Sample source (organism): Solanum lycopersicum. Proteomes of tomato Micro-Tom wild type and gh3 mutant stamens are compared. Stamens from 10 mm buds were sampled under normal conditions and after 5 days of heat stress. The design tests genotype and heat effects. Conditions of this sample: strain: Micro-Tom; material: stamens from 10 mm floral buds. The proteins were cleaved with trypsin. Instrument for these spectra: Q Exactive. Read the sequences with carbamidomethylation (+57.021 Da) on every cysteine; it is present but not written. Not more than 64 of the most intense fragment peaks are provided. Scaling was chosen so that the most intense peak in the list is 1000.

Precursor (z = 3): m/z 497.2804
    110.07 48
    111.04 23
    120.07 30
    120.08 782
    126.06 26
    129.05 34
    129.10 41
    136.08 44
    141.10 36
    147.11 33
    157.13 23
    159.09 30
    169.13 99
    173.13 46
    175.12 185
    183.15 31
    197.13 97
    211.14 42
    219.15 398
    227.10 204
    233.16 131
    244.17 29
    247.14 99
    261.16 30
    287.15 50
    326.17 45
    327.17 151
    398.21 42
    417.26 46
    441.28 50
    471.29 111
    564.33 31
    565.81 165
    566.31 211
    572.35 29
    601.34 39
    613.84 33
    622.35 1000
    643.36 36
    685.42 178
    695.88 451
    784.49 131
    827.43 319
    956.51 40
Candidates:
#1 VFLFRPEQNAIR, high, 99%
Formula: C69H108N20O17 | Mass error: -0.5 ppm | Intensity explained: 72% | Backbone bonds with an ion: 7 of 11 | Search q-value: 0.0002 | From protein: Branched-chain-amino-acid aminotransferase (A0A3Q7G9G9) | Protein positions: 112-123 | Precursor neutral mass: 1488.819 Da
Marked peaks:
y(1): 175.12
y(5): 601.34
y(7): 827.43
y(9)²⁺: 565.81
y(10)²⁺: 622.35
y(11)²⁺: 695.88
b(2): 247.14
b(9)²⁺: 566.31
y(10)-NH3²⁺: 613.84
a(2): 219.15
int. PE: 227.10
int. FL-CO: 233.16
int. FL: 261.16
int. LFR: 417.26
int. FLFR: 564.33
immonium F: 120.08